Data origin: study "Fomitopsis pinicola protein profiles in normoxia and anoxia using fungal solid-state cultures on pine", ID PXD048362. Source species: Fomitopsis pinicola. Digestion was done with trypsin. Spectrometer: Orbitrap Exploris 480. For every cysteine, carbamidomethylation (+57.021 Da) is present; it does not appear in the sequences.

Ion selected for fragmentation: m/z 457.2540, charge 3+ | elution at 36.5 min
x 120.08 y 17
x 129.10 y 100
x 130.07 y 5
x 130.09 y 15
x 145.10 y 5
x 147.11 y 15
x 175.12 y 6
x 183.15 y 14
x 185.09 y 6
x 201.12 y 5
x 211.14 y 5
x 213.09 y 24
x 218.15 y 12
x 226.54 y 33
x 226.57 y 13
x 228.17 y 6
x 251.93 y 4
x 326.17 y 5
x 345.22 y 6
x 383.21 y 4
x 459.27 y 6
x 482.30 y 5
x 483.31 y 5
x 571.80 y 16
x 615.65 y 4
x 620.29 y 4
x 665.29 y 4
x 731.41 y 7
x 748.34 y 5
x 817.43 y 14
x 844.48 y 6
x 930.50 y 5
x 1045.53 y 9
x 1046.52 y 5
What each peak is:
147.11  y1
218.15  y2
817.43  y7
930.50  y8
1045.53  y9
571.80  y10 2+
228.17  b2
129.10  y1-H2O
130.09  y1-NH3
201.12  y2-NH3
211.14  b2-NH3
326.17  PDL internal
665.29  PDLSDH internal
120.08  immonium F
Call: KVPDLSDHFIAK, confident, 99%
Mods: none; Molecular formula: C63H100N16O18; Calculated monoisotopic mass: 1368.7402 Da; Mass error: +0.0 ppm; Bonds covered: 6 of 11; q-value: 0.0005; Protein: AP-1 complex subunit gamma (FOMPIDRAFT_1023632, S8E7K4); Position in protein: 166-177; Observed mass: 1368.740 Da; Order not fixed by the main ion series: K1-V2, S6-I10